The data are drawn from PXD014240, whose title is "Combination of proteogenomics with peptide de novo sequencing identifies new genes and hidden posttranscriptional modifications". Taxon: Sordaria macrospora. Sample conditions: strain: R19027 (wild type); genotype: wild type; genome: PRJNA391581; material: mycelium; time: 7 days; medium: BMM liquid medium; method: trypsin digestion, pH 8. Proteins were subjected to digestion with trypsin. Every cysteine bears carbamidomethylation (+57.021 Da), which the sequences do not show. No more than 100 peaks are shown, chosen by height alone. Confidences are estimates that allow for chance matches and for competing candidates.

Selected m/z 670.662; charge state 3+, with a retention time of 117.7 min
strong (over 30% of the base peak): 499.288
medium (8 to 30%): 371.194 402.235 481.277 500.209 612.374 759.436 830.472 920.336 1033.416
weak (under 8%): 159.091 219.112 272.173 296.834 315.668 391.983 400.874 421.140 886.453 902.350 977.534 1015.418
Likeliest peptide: DM[Oxidation]GTPWTDLFAFLPPASK
Estimated probability: 0.90
Modified residues: oxidation on M2
Calculated mass: 2008.9605 Da
Share of listed intensity explained: 89%
Protein: B30.2/SPRY domain-containing protein (SMACR_07055, A0A8S8ZB98)
Protein positions: 414-431
Measured neutral mass: 2008.964 Da
Marked peaks:
Imm-W 159.091
internal-FA 219.112
y4+ 402.235
b4+ 421.140
y5-H2O+ 481.277
y5+ 499.288
internal-PWTD 500.209
y6+ 612.374
y7+ 759.436
y8+ 830.472
b8-H2O+ 902.350
b8+ 920.336
y9+ 977.534
b9-H2O+ 1015.418
b9+ 1033.416